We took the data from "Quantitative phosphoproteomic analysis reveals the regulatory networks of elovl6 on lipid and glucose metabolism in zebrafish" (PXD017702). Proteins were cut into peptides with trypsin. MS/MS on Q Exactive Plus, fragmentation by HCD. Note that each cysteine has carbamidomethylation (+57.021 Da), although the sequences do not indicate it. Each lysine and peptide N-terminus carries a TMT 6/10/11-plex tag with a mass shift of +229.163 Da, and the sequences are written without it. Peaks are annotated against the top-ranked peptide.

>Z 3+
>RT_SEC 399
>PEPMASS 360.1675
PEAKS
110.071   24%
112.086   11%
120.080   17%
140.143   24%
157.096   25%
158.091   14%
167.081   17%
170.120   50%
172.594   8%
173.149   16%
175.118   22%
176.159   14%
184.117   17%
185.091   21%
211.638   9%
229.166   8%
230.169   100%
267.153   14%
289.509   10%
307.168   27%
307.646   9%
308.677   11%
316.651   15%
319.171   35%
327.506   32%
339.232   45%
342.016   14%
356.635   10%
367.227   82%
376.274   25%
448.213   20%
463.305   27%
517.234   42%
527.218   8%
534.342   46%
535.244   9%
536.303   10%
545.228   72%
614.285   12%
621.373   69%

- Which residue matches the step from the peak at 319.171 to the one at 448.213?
  The two peaks differ by 129.042; this matches glutamate (E), residue mass 129.043.

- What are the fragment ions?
  intact tag at 230.169, b1 at 367.227, a1 at 339.232, y5-H3PO4 at 517.234, y3 at 319.171, prec-H3PO4 3+ at 327.506, imm H at 110.071, y1 at 175.118, y4 at 448.213, b1 2+ at 184.117, y1-NH3 at 158.091, b3-H3PO4 2+ at 267.153, y6-H3PO4 at 614.285, imm R-NH3 at 112.086, y6 2+ at 356.635, y6-H3PO4 2+ at 307.646

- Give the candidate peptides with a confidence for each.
  HPS[Phospho]EGSR (confidence 0.99)

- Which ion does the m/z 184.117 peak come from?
  m/z: 184.117 | Ion: b1 2+ | Description: the first residue (H), charge 2+

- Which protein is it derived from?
  Calmodulin-regulated spectrin-associated protein 3 isoform X1 (camsap3, A0A8M9Q5K1), residues 574 to 580.